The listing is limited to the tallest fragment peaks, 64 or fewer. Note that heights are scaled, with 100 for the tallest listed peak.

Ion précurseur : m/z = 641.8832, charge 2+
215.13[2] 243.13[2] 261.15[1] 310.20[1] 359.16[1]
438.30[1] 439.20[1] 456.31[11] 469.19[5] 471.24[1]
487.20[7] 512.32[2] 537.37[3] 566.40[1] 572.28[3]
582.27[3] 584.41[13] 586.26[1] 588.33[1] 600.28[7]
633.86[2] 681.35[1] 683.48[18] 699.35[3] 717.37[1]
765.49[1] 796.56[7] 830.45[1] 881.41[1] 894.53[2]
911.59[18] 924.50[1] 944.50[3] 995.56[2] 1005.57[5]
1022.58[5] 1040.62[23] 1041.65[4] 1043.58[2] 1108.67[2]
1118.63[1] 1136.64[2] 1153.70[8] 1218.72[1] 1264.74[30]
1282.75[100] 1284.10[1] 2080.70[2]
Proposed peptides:
1) ELEDIVKPVLK | 99%
Error: -2.0 ppm
Source protein: Uncharacterized protein (PDIGIT_LOCUS9452, A0A9W4UIK0)
Position in protein: 758-768
Ions assigned:
mz,ion
456.31,y(4)
584.41,y(5)
683.48,y(6)
796.56,y(7)
911.59,y(8)
1040.62,y(9)
1153.70,y(10)
243.13,b(2)
487.20,b(4)
600.28,b(5)
699.35,b(6)
924.50,b(8)
1136.64,b(10)
469.19,b(4)-H2O
582.27,b(5)-H2O
681.35,b(6)-H2O
1005.57,b(9)-H2O
1118.63,b(10)-H2O
215.13,a(2)
1282.75,parent

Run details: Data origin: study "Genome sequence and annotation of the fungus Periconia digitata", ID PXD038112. Organism(s): Periconia digitata. Sample details: strain: Y3 (CNCM I-4278); material: mycelium. Digestion: trypsin. Spectra from timsTOF Pro.